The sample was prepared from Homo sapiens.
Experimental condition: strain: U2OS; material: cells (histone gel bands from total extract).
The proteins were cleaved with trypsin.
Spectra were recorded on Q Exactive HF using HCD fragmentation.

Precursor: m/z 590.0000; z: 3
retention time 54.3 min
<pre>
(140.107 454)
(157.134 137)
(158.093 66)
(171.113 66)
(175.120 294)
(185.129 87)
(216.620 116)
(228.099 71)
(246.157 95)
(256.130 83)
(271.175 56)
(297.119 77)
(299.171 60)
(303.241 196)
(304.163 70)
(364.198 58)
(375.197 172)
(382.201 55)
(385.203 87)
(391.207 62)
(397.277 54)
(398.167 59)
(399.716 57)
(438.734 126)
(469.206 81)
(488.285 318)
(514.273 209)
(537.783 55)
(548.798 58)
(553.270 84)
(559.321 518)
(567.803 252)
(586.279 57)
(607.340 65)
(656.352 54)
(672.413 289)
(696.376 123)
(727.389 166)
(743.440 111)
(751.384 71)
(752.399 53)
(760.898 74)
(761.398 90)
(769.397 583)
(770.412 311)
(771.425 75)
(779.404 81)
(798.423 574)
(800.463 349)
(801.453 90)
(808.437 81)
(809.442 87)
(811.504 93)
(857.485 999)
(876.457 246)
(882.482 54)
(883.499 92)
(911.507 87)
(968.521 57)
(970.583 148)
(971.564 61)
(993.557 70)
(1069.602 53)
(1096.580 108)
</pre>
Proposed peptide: GRNK[Propionyl]GSAALGGALALAER - 90%
Formula: C74H130N26O24
Calculated monoisotopic mass: 1766.9751 Da
Precursor error: +1.7 ppm
Share of listed intensity explained: 52%
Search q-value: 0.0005
Protein match: Mitotic-spindle organizing protein 2B (MZT2B, Q6NZ67)
Residues: 107-124
Organism: Homo sapiens
Neutral mass: 1766.978 Da
Order not shown by the fragments: G1-S6
Fragment matches:
157.134,AL-CO internal
158.093,y1-NH3
171.113,LG internal
175.120,y1
185.129,AL internal
271.175,NK[Propionyl]-CO internal
299.171,NK[Propionyl] internal
304.163,y2
364.198,b7++
375.197,y3
391.207,b8-NH3++
399.716,b8++
488.285,y4
548.798,b12++
559.321,y5
656.352,b6
672.413,y6
727.389,b7
743.440,y7
798.423,b8
800.463,y8
857.485,y9
911.507,b9
968.521,b10
970.583,y10
1096.580,b12